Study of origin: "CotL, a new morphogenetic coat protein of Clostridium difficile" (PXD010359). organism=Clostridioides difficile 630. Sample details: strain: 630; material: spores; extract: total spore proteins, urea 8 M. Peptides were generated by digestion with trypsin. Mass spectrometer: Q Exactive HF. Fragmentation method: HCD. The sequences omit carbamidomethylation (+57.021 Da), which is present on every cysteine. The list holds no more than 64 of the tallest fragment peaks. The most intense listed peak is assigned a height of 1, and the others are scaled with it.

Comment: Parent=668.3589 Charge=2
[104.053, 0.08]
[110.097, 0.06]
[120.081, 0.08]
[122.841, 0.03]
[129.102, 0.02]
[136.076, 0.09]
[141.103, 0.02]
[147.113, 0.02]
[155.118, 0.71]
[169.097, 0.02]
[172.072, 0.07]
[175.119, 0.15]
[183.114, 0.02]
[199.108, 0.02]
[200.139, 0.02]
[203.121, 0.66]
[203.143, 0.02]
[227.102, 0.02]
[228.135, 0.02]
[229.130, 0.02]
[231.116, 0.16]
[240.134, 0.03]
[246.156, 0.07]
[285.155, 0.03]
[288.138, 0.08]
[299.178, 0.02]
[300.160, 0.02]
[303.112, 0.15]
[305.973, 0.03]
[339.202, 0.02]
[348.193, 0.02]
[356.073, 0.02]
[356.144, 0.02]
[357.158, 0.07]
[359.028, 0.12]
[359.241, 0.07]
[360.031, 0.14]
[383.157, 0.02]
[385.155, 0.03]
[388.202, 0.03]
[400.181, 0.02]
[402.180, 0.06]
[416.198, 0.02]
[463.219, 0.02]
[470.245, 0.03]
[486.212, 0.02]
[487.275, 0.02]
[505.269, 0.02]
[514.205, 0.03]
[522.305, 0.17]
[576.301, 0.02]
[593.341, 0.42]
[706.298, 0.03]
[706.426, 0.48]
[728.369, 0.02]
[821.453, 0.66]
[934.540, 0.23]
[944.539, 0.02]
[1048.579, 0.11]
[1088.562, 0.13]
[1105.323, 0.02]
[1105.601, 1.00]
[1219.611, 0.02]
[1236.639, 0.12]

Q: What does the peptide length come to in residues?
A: Residue count: 12.

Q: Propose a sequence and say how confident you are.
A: VMGNLDIAYLAR
Confidence in the match: confident, 99%
Alternative assignments: none in contention

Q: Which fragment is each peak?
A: 104.053 = imm(M) | 136.076 = imm(Y) | 172.072 = internal GN | 175.119 = y1 | 200.139 = internal NL-CO | 203.121 = a2 | 228.135 = internal NL | 229.130 = y2-NH3 | 231.116 = b2 | 246.156 = y2 | 285.155 = internal GNL | 288.138 = b3 | 303.112 = internal MGN | 348.193 = internal IAY | 359.241 = y3 | 385.155 = b4-NH3 | 400.181 = internal GNLD | 402.180 = b4 | 416.198 = internal MGNL | 463.219 = internal DIAY | 522.305 = y4 | 593.341 = y5 | 706.426 = y6 | 821.453 = y7 | 934.540 = y8 | 1048.579 = y9 | 1105.601 = y10 | 1219.611 = y11-NH3 | 1236.639 = y11

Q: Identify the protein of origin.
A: Flavodoxin/ferredoxin oxidoreductase beta subunit (CD630_24280, Q182B2), residues 160 to 171.

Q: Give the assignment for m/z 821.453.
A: The ion observed at m/z 821.453 is y7. It represents the last 7 residues (DIAYLAR), charge 1+.